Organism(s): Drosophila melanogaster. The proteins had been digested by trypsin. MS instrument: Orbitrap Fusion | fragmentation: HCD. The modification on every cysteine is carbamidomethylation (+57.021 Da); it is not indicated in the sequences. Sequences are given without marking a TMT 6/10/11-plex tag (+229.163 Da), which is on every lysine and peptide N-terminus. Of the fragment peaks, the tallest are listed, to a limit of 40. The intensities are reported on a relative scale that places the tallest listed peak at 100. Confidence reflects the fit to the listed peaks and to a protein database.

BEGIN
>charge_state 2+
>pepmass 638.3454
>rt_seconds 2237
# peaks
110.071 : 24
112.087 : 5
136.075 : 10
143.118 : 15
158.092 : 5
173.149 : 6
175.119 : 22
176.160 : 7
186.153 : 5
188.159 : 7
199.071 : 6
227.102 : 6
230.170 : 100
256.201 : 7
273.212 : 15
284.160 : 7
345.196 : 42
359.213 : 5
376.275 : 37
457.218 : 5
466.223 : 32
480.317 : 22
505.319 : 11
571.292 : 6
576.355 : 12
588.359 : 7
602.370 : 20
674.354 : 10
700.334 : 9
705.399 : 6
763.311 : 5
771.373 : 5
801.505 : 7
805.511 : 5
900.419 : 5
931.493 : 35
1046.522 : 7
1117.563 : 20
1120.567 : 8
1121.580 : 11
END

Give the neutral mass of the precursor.
1274.676 Da, where the mass equals 2 times (m/z − 1.00728).

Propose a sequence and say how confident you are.
DPEEAEK
Certainty: very high
Alternative assignments: nothing close

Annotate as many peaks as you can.
ion	m/z
tag ion	230.170
b1+	345.196
y1+	376.275
y2+	505.319
b3+	571.292
y3+	576.355
b4+	700.334
y4+	705.399
b5+	771.373
b6+	900.419
y6+	931.493

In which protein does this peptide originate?
Small ribosomal subunit protein uS2 (sta, P38979), residues 206 to 212; number of other genes with the same peptide: 1.